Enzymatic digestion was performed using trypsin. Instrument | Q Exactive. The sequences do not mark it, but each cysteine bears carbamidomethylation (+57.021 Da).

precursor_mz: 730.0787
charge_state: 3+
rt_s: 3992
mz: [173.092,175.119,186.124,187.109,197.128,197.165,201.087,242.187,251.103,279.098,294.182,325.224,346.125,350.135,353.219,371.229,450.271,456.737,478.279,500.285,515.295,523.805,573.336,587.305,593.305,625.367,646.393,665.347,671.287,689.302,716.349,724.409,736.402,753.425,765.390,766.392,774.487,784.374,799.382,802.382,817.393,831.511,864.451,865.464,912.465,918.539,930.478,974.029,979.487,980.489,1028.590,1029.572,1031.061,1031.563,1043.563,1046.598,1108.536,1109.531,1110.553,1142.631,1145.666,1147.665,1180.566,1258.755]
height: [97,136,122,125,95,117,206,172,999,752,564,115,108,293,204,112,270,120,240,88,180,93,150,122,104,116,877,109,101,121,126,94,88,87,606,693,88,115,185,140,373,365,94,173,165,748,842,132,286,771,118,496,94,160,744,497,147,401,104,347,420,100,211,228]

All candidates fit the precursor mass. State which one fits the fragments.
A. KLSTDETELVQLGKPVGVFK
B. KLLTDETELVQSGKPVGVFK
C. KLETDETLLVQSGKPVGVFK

C, which is KLETDETLLVQSGKPVGVFK. How many b and y ions does each candidate match? 8 for A, 17 for B and 21 for C.

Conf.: very strong
Labelled peaks: {"646.393": "y6", "930.478": "b8", "918.539": "y9", "1043.563": "b9", "294.182": "y2", "1046.598": "y10", "1029.572": "y10-NH3", "1145.666": "y11", "817.393": "b7", "831.511": "y8", "1142.631": "b10", "450.271": "y4", "1258.755": "y12", "353.219": "b3-H2O", "799.382": "b7-H2O", "515.295": "y10-NH3^2", "242.187": "b2", "912.465": "b8-H2O", "573.336": "y11^2", "974.029": "y18^2", "716.349": "b6", "186.124": "int(GK)", "587.305": "b5", "456.737": "b8-H2O^2", "1028.590": "y10-H2O", "325.224": "int(KPV)", "371.229": "b3", "346.125": "int(ETD)", "197.128": "y3^2", "724.409": "parent-NH3^3", "523.805": "y10^2", "500.285": "int(PVGVF)", "774.487": "y7"}